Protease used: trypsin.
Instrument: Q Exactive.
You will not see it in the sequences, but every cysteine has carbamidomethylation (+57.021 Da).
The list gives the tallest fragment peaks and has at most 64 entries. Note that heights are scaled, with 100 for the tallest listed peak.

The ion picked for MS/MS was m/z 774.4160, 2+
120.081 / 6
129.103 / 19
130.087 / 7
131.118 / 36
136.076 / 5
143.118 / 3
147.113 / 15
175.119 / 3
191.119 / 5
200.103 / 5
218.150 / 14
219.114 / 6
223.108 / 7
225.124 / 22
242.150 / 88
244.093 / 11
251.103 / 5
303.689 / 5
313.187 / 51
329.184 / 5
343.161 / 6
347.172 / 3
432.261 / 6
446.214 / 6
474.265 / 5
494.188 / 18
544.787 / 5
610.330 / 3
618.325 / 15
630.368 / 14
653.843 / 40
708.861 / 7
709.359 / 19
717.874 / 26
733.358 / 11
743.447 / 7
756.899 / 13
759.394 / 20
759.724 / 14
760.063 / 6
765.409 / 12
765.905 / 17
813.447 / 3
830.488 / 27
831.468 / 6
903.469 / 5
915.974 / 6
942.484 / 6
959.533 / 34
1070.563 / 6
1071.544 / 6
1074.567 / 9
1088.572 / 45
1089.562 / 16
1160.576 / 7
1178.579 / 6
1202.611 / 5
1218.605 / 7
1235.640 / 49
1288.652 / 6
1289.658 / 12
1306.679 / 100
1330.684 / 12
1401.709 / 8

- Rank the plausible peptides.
  * LQAFEESLRQQAK [firm]

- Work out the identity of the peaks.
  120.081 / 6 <imm(F)>
129.103 / 19 <y1-H2O>
130.087 / 7 <y1-NH3>
131.118 / 36 <none>
136.076 / 5 <none>
143.118 / 3 <none>
147.113 / 15 <y1>
175.119 / 3 <none>
191.119 / 5 <AF-CO internal>
200.103 / 5 <QA internal>
218.150 / 14 <y2>
219.114 / 6 <AF internal>
223.108 / 7 <none>
225.124 / 22 <b2-NH3>
242.150 / 88 <b2>
244.093 / 11 <none>
251.103 / 5 <none>
303.689 / 5 <none>
313.187 / 51 <b3>
329.184 / 5 <y3-NH3>
343.161 / 6 <none>
347.172 / 3 <QAF internal>
432.261 / 6 <none>
446.214 / 6 <none>
474.265 / 5 <y4>
494.188 / 18 <none>
544.787 / 5 <y9²⁺>
610.330 / 3 <none>
618.325 / 15 <y10²⁺>
630.368 / 14 <y5>
653.843 / 40 <y11²⁺>
708.861 / 7 <y12-H2O²⁺>
709.359 / 19 <y12-NH3²⁺>
717.874 / 26 <y12²⁺>
733.358 / 11 <none>
743.447 / 7 <y6>
756.899 / 13 <none>
759.394 / 20 <none>
759.724 / 14 <none>
760.063 / 6 <none>
765.409 / 12 <precursor-H2O²⁺>
765.905 / 17 <precursor-NH3²⁺>
813.447 / 3 <y7-NH3>
830.488 / 27 <y7>
831.468 / 6 <none>
903.469 / 5 <none>
915.974 / 6 <none>
942.484 / 6 <none>
959.533 / 34 <y8>
1070.563 / 6 <y9-H2O>
1071.544 / 6 <y9-NH3>
1074.567 / 9 <b9>
1088.572 / 45 <y9>
1089.562 / 16 <none>
1160.576 / 7 <none>
1178.579 / 6 <none>
1202.611 / 5 <b10>
1218.605 / 7 <y10-NH3>
1235.640 / 49 <y10>
1288.652 / 6 <y11-H2O>
1289.658 / 12 <y11-NH3>
1306.679 / 100 <y11>
1330.684 / 12 <b11>
1401.709 / 8 <b12>

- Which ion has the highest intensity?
  Assignment for m/z 1306.679: y11, i.e. the last 11 residues (AFEESLRQQAK), charge 1+.

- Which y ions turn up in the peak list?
  y1, y2, y4, y5, y6, y7, y8, y9, y10, y11 and y12.